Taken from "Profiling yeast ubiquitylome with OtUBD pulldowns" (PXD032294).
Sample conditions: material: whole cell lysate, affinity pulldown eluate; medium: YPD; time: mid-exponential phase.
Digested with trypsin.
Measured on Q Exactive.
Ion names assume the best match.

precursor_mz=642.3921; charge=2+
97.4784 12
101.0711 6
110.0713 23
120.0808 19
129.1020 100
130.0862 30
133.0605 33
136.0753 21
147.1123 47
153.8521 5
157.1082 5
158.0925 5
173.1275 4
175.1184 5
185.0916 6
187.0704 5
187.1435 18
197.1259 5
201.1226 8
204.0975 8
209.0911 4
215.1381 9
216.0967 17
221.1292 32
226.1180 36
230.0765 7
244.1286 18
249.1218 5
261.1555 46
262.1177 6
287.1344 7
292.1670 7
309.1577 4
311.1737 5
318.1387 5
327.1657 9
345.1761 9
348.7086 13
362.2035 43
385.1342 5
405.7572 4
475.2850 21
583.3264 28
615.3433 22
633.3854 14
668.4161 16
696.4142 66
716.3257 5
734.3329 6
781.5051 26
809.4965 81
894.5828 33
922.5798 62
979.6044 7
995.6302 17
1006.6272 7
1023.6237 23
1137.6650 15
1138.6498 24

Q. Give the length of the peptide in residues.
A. Peptide length = 11 residues.

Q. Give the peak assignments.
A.
- 101.07: imm. Q
- 129.10: y1-H2O
- 130.09: y1-NH3
- 147.11: y1
- 187.14: internal LT-CO
- 197.13: internal LT-H2O
- 215.14: internal LT
- 216.10: internal TN
- 244.13: y2-NH3
- 261.16: y2
- 292.17: b5++
- 345.18: y3-NH3
- 348.71: b6++
- 362.20: y3
- 475.29: y4
- 583.33: b5
- 633.39: precursor-H2O++
- 668.42: a6
- 696.41: b6
- 781.51: a7
- 809.50: b7
- 894.58: a8
- 922.58: b8
- 995.63: a9
- 1023.62: b9
- 1137.67: b10

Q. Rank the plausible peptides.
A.
#1 RQVAQLLLTNK	very high, 99%

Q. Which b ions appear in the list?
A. b5, b6, b7, b8, b9 and b10.

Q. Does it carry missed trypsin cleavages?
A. Cleavage was missed after R1, for a total of 1.

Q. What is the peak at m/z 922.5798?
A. What appears at m/z 922.5798 is b8, namely the first 8 residues (RQVAQLLL), charge 1+.

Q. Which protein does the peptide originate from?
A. Vacuolar protein sorting-associated protein IST1 (IST1, P53843), residues 39 to 49.